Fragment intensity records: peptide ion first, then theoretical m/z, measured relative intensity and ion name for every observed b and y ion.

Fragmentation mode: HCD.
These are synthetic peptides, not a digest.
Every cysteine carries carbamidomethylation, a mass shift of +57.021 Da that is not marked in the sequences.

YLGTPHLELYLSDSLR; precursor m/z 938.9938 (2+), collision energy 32
1. (175.119 m/z, 31) y1
2. (277.155 m/z, 51) b2
3. (334.176 m/z, 23) b3
4. (375.235 m/z, 50) y3
5. (435.224 m/z, 15) b4
6. (577.294 m/z, 23) y5
7. (669.336 m/z, 15) b6
8. (673.359 m/z, 37) y11++
9. (690.378 m/z, 33) y6
10. (721.886 m/z, 74) y12++
11. (800.920 m/z, 17) y14++
12. (853.441 m/z, 39) y7
13. (911.462 m/z, 15) b8
14. (966.525 m/z, 48) y8
15. (1095.568 m/z, 92) y9
16. (1208.652 m/z, 100) y10
17. (1345.711 m/z, 20) y11
18. (1442.764 m/z, 84) y12
19. (1502.753 m/z, 12) b13
20. (1600.833 m/z, 10) y14

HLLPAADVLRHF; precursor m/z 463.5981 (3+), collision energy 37
1. (166.086 m/z, 58) y1
2. (231.147 m/z, 9) b4++
3. (251.150 m/z, 100) b2
4. (286.669 m/z, 4) y4++
5. (303.145 m/z, 33) y2
6. (336.203 m/z, 7) y5++
7. (364.234 m/z, 94) b3
8. (393.716 m/z, 6) y6++
9. (429.235 m/z, 3) y7++
10. (459.246 m/z, 20) y3
11. (461.287 m/z, 2) b4
12. (464.754 m/z, 3) y8++
13. (513.280 m/z, 15) y9++
14. (532.324 m/z, 31) b5
15. (572.330 m/z, 53) y4
16. (603.361 m/z, 6) b6
17. (626.364 m/z, 4) y11++
18. (671.399 m/z, 37) y5
19. (718.388 m/z, 9) b7
20. (786.426 m/z, 31) y6
21. (857.463 m/z, 27) y7
22. (928.500 m/z, 17) y8
23. (1025.553 m/z, 10) y9

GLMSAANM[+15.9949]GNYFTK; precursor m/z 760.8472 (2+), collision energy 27
1. (147.113 m/z, 16) y1
2. (171.113 m/z, 19) b2
3. (248.160 m/z, 33) y2
4. (302.153 m/z, 18) b3
5. (389.185 m/z, 17) b4
6. (395.229 m/z, 30) y3
7. (460.222 m/z, 11) b5
8. (495.721 m/z, 6) y8++
9. (531.240 m/z, 14) y9++
10. (558.292 m/z, 24) y4
11. (566.758 m/z, 8) y10++
12. (610.274 m/z, 23) y11++
13. (672.335 m/z, 8) y5
14. (675.794 m/z, 39) y12++
15. (729.357 m/z, 48) y6
16. (792.338 m/z, 3) b8
17. (876.392 m/z, 32) y7
18. (990.435 m/z, 71) y8
19. (1061.472 m/z, 100) y9
20. (1126.466 m/z, 4) b11
21. (1132.509 m/z, 50) y10
22. (1219.541 m/z, 71) y11
23. (1350.582 m/z, 12) y12

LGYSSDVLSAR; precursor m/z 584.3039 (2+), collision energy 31
1. (171.113 m/z, 12) b2
2. (175.119 m/z, 5) y1
3. (246.156 m/z, 3) y2
4. (333.188 m/z, 16) y3
5. (334.176 m/z, 8) b3
6. (421.208 m/z, 3) b4
7. (446.272 m/z, 23) y4
8. (499.251 m/z, 3) y9++
9. (545.341 m/z, 25) y5
10. (623.267 m/z, 2) b6
11. (660.367 m/z, 24) y6
12. (747.400 m/z, 59) y7
13. (834.432 m/z, 100) y8
14. (835.420 m/z, 19) b8
15. (997.495 m/z, 24) y9
16. (1054.516 m/z, 58) y10

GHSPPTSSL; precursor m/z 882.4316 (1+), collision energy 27
1. (195.088 m/z, 1) b2
2. (282.120 m/z, 2) b3
3. (379.172 m/z, 2) b4
4. (504.266 m/z, 4) y5
5. (577.273 m/z, 2) b6
6. (601.319 m/z, 100) y6
7. (664.305 m/z, 4) b7
8. (688.351 m/z, 33) y7
9. (751.337 m/z, 4) b8

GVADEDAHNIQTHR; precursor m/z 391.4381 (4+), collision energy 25
1. (157.097 m/z, 35) b2
2. (175.119 m/z, 15) y1
3. (207.116 m/z, 2) y3++
4. (228.134 m/z, 3) b3
5. (271.146 m/z, 1) y4++
6. (312.178 m/z, 12) y2
7. (326.174 m/z, 5) y8+++
8. (327.688 m/z, 1) y5++
9. (364.516 m/z, 1) y9+++
10. (384.709 m/z, 2) y6++
11. (407.530 m/z, 2) y10+++
12. (413.226 m/z, 31) y3
13. (445.873 m/z, 9) y11+++
14. (453.239 m/z, 36) y7++
15. (463.544 m/z, 4) b13+++
16. (469.552 m/z, 8) y12+++
17. (488.757 m/z, 38) y8++
18. (541.284 m/z, 30) y4
19. (546.271 m/z, 55) y9++
20. (610.792 m/z, 88) y10++
21. (654.368 m/z, 16) y5
22. (668.305 m/z, 100) y11++
23. (768.411 m/z, 36) y6
24. (795.327 m/z, 3) b8
25. (905.470 m/z, 5) y7
26. (976.507 m/z, 2) y8

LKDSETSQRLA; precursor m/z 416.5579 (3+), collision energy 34
1. (203.139 m/z, 3) y2
2. (242.186 m/z, 9) b2
3. (287.669 m/z, 3) y5++
4. (357.213 m/z, 7) b3
5. (359.240 m/z, 25) y3
6. (444.245 m/z, 2) b4
7. (487.299 m/z, 91) y4
8. (523.267 m/z, 3) b9++
9. (567.791 m/z, 3) y10++
10. (573.288 m/z, 8) b5
11. (574.331 m/z, 100) y5
12. (674.336 m/z, 2) b6
13. (675.378 m/z, 22) y6
14. (891.453 m/z, 3) y8
15. (1006.480 m/z, 3) y9

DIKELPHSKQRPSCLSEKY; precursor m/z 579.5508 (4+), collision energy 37
1. (182.081 m/z, 100) y1
2. (229.118 m/z, 12) b2
3. (310.176 m/z, 49) y2
4. (357.213 m/z, 5) b3
5. (417.229 m/z, 7) b7++
6. (439.219 m/z, 4) y3
7. (486.256 m/z, 31) b4
8. (506.279 m/z, 7) b13+++
9. (526.251 m/z, 7) y4
10. (540.603 m/z, 11) y13+++
11. (559.623 m/z, 8) b14+++
12. (570.279 m/z, 4) y9++
13. (572.954 m/z, 19) y14+++
14. (597.317 m/z, 9) b15+++
15. (599.340 m/z, 27) b5
16. (626.328 m/z, 7) b16+++
17. (634.309 m/z, 6) y10++
18. (639.335 m/z, 8) y5
19. (653.663 m/z, 5) y16+++
20. (696.362 m/z, 27) y17+++
21. (698.356 m/z, 7) y11++
22. (741.872 m/z, 18) y12++
23. (810.402 m/z, 15) y13++
24. (858.928 m/z, 25) y14++
25. (895.473 m/z, 4) b15++
26. (915.470 m/z, 5) y15++
27. (983.450 m/z, 4) y8
28. (1003.510 m/z, 4) b17++